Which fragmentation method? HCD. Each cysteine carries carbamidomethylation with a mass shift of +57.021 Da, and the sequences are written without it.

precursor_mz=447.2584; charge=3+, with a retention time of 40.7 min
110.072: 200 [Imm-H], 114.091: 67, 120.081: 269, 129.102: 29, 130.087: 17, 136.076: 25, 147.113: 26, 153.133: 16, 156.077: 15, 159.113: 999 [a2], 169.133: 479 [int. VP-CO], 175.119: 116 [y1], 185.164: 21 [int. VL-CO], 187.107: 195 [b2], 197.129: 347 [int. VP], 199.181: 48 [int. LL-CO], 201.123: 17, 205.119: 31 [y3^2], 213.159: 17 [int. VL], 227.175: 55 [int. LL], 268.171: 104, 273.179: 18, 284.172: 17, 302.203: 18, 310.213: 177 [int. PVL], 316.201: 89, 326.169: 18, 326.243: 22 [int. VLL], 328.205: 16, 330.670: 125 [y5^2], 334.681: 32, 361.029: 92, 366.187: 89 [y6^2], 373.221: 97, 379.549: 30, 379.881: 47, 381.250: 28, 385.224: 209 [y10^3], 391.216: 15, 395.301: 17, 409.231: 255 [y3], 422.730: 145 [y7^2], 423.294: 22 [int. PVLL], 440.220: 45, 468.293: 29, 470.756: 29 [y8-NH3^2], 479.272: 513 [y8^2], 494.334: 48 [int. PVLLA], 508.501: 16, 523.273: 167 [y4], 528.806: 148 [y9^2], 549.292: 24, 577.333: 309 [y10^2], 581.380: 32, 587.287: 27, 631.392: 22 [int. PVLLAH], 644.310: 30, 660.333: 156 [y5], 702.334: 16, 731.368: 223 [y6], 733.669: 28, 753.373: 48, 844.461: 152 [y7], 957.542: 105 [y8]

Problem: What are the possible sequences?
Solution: SVPVLLAHNPHR
Conf.: 99%